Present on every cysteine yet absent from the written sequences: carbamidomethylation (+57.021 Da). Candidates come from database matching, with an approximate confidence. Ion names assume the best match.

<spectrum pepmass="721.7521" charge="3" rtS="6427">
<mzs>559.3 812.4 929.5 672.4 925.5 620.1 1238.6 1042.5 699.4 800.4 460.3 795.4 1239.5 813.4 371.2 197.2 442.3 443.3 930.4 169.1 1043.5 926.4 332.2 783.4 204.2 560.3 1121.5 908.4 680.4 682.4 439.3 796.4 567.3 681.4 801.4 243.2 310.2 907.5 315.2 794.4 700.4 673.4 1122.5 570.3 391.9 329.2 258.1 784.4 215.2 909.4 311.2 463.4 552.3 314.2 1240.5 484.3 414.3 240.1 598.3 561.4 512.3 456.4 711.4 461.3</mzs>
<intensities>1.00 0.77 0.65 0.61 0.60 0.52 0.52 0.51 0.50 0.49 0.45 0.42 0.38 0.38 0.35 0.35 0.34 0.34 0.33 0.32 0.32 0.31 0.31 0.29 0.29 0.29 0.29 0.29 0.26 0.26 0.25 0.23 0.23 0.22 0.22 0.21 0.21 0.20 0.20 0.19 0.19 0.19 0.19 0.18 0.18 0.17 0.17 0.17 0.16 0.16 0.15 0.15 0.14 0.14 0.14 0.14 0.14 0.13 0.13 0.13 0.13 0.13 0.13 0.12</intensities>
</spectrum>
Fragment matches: 204.2 (y2 +GK), 332.2 (y3 +Q), 460.3 (y4 +Q), 559.3 (y5 +V), 672.4 (y6 +I), 800.4 (y7 +Q), 929.5 (y8 +E), 1042.5 (y9 +L), 1238.6 (y11 +PV), 620.1 (y11++), 215.2 (b2 +IT), 329.2 (b3 +N), 442.3 (b4 +I), 570.3 (b5 +Q), 699.4 (b6 +E), 812.4 (b7 +I), 925.5 (b8 +L), 1121.5 (b10 +PV), 314.2 (y3-H2O), 315.2 (y3-NH3), 783.4 (y7-NH3), 197.2 (b2-H2O), 794.4 (b7-H2O), 795.4 (b7-NH3), 414.3 (a4), 552.3 (b5-H2O or b10-H2O++), 682.4 (b12++ or b6-NH3), 907.5 (b8-H2O or b16-H2O++), 461.3 (y4 iso1), 560.3 (y5 iso1), 673.4 (y6 iso1), 700.4 (b6 iso1), 784.4 (y7-NH3 iso1), 796.4 (b7-NH3 iso1), 801.4 (y7 iso1), 813.4 (b7 iso1), 926.4 (b8 iso1), 930.4 (y8 iso1), 1043.5 (y9 iso1), 1122.5 (b10 iso1), 1239.5 (y11 iso1)
Top candidate: ITNIQEILPVLEQIVQQGK [high]
Modifications: none
Error: +1.6 ppm
Intensity explained: 76%
Bonds covered: 15 of 18
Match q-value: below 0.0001
Species: Filifactor alocis
Neutral mass: 2162.234 Da
Residues whose order the peaks leave open: I1-T2, P9-V10, G18-K19

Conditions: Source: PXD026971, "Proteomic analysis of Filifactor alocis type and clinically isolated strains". Taxon: Filifactor alocis. The sample: material: cells; medium: fastidious anaerobe agar; time: 3 days; extract: tryptic digest (PreOmics iST). Protease for the digest: trypsin. Instrument and fragmentation method: Orbitrap Fusion, HCD. Expect fragment mass errors of up to 0.5 m/z.